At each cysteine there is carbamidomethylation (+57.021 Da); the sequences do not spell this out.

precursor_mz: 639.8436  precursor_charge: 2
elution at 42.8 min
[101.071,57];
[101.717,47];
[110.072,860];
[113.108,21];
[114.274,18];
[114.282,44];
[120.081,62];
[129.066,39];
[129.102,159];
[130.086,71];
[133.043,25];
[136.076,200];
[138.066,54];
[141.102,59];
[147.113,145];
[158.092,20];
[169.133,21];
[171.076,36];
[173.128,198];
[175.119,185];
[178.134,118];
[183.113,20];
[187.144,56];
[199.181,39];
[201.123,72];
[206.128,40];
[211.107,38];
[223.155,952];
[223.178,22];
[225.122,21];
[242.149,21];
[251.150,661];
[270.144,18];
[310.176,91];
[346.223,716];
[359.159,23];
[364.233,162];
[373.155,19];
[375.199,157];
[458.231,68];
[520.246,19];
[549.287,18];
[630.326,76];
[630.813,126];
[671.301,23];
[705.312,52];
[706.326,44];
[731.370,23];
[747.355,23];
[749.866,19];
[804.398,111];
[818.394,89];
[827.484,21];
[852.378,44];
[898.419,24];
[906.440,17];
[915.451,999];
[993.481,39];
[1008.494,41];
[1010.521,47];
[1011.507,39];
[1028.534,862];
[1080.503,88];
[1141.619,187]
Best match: HILPLTNDAER, near certain
Modifications: none; Calculated mass: 1277.6728 Da; Precursor mass error: -0.1 ppm; Matched intensity: 70%; Bonds covered: 7 of 10; Precursor neutral mass: 1277.673 Da
Peak assignments: 110.072 is H immonium, 158.092 is y1-NH3, 175.119 is y1, 223.155 is a2, 251.150 is b2, 346.223 is b3-H2O, 364.233 is b3, 375.199 is y3, 458.231 is y8++, 705.312 is y6, 818.394 is y7, 898.419 is y8-NH3, 915.451 is y8, 1010.521 is y9-H2O, 1011.507 is y9-NH3, 1028.534 is y9, 1141.619 is y10

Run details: Origin (species): Homo sapiens. Conditions of this sample: material: tumor tissue; clinical group: papillary craniopharyngioma. Protease for the digest: trypsin. Mass spectrometer: Q Exactive Plus. Fragmentation method: HCD.